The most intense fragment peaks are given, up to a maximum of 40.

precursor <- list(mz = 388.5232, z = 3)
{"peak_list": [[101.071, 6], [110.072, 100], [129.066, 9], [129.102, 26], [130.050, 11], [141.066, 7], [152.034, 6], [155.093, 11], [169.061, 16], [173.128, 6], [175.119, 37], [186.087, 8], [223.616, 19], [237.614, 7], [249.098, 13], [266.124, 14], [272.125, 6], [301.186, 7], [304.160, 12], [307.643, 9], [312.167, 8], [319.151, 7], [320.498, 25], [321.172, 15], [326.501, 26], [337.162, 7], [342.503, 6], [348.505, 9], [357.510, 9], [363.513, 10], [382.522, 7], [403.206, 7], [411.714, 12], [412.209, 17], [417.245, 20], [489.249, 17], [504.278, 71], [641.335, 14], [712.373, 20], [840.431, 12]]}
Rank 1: GQ(deam)HQAHSLER [90%]
Formula: C47H74N18O17
Error: -0.1 ppm
Matched intensity: 66%
Cleavages seen: 8 of 9
Protein: Myelin proteolipid protein (Plp1, P60202)
Residues: 128-137
Organism: Mus musculus
Observed mass: 1162.548 Da
Stretches of unproven order: G1-Q2
Peaks accounted for: 101.071 (imm(Q)), 110.072 (imm(H)), 169.061 (b2-H2O), 175.119 (y1), 266.124 (internal HQ), 304.160 (y2), 312.167 (y5-H2O++), 321.172 (y5++), 326.501 (y8+++), 337.162 (internal HQA), 382.522 (precursor-H2O+++), 411.714 (y7-H2O++), 412.209 (y7-NH3++), 417.245 (y3), 489.249 (y8++), 504.278 (y4), 641.335 (y5), 712.373 (y6), 840.431 (y7)

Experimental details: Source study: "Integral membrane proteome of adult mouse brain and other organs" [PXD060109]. The material is from Mus musculus. Sample details: genotype: wild type; material: forebrain; extract: integral membrane fraction (carbonate-extracted); time: adult. Peptides were produced with trypsin as the protease.